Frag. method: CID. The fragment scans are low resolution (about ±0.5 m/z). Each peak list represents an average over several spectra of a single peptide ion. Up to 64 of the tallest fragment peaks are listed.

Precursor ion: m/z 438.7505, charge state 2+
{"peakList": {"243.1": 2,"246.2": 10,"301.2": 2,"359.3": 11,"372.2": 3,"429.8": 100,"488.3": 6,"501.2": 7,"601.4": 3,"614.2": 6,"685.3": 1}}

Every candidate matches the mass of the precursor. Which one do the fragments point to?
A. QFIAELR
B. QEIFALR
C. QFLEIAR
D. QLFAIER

C
b and y ion matches: 3 for A, 1 for B, 5 for C and 1 for D.

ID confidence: 99%
Ion assignments: 246.2 [y2+], 359.3 [y3+], 372.2 [b3-NH3+], 429.8 [precursor-H2O++], 488.3 [y4+], 501.2 [b4-NH3+], 601.4 [y5+], 614.2 [b5-NH3+], 685.3 [b6-NH3+]